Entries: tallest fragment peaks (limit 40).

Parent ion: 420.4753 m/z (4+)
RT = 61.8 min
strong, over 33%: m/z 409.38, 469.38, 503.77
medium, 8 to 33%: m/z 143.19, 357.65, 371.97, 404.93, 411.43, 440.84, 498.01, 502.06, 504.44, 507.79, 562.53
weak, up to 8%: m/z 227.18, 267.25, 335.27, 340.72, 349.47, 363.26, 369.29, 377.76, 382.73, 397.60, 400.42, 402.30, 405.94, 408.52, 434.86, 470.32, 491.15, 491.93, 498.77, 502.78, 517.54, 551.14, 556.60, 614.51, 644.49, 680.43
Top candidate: [Carbamidomethyl]-IKEQWGSLEEFKK
Match probability: 75%
Close rivals: IK[Carbamidomethyl]EQWGSLEEFKK 5%; something unlisted 20%
Same sequence; the site is what is uncertain.
Species: Staphylococcus aureus
Neutral mass: 1677.872 Da
What each peak is (first sequence):
143.19 a1
371.97 b5 2+
440.84 y7 2+
469.38 y8 2+
503.77 y12 3+
562.53 y9 2+
680.43 y5

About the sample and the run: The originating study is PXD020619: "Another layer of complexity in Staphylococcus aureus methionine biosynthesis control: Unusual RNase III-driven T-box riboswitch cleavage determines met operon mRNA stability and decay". This one is from Staphylococcus aureus subsp. aureus str. Newman. The study examines how a T-box riboswitch and RNase III/RNase J-mediated RNA decay control the methionine biosynthesis operon metICFE-mdh in Staphylococcus aureus. For proteomics, bacteria grown in chemically defined medium without methionine were given methionine and sampled over time, both for label-free protein quantification and for protein half-life determination by a SILAC-style heavy/light arginine and lysine medium switch. Recorded for this sample: strain: Newman; material: cells; medium: chemically defined medium without methionine; treatment: methionine addition after methionine deprivation; dose: 10 mM methionine; time: 60 min after methionine addition; method: Orbitrap Elite, label-free. Digestion protease: trypsin. Fragmented using CID. Fragments were measured at unit resolution, so match them within 0.5 m/z.